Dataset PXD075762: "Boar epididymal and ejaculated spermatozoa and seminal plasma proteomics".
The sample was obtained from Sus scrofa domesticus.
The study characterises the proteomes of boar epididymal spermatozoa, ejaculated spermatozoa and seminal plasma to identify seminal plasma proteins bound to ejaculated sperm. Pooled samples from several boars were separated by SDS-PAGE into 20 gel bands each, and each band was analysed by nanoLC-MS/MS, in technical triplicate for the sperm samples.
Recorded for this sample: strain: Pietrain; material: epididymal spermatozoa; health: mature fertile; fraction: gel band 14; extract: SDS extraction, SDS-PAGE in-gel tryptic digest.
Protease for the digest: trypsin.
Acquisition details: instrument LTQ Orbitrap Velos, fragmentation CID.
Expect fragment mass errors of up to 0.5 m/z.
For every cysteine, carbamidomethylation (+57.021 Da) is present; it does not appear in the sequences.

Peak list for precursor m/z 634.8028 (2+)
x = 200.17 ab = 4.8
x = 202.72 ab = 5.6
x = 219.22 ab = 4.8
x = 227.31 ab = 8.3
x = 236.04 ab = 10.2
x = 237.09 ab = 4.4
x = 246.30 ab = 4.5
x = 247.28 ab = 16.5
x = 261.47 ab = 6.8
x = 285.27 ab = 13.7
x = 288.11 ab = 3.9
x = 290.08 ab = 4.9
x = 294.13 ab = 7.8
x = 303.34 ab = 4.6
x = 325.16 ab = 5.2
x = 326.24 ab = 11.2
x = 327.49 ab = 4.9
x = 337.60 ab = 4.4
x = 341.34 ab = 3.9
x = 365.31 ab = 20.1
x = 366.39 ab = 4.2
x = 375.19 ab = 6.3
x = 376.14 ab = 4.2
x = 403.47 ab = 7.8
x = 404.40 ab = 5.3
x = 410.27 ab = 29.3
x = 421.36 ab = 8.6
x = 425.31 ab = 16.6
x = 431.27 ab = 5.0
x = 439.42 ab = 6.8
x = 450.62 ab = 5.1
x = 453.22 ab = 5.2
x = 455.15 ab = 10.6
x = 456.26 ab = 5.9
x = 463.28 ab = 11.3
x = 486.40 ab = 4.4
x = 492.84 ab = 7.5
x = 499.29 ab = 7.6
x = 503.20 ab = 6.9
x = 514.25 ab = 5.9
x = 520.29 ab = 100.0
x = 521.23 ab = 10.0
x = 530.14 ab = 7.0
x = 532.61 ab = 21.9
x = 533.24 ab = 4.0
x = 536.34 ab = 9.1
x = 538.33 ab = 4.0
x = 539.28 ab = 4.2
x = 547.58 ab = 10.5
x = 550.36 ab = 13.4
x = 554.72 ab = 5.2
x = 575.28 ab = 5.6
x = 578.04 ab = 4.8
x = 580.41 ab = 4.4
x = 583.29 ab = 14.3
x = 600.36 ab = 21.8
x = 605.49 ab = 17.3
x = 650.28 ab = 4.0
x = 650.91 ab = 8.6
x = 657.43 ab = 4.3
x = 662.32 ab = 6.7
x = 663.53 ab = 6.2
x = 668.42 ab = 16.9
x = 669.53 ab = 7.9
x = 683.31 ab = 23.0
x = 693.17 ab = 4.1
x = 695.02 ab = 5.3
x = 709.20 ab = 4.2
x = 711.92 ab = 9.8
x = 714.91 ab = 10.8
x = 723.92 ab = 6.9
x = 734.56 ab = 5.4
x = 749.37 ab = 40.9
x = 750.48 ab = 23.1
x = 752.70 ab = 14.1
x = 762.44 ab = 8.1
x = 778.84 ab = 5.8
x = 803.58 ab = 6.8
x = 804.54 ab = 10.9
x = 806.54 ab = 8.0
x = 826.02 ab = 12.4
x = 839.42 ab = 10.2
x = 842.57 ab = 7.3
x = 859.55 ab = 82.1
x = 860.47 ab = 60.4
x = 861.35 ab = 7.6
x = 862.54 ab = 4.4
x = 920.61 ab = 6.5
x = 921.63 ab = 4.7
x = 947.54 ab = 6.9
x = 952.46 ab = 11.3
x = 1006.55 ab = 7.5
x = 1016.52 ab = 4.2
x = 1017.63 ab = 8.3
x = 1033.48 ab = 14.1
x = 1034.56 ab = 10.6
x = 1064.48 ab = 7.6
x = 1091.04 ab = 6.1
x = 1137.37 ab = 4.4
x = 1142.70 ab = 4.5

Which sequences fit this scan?
VFYPELGNLGC
Probability correct: 0.99

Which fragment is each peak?
219.22: a2
236.04: y2
247.28: b2
410.27: b3
463.28: y4
520.29: y5
521.23: y5 iso1
749.37: b6
750.48: b6 iso1
762.44: y7
806.54: b7
859.55: y8
920.61: b8
921.63: b8 iso1
1016.52: b9-NH3
1033.48: b9
1034.56: b9 iso1

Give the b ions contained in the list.
b2, b3, b6, b7, b8 and b9.

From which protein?
Phosphatidylethanolamine binding protein 4 (PEBP4, A0A4X1VEI0), residues 136 to 146; number of other genes with the same peptide: 1.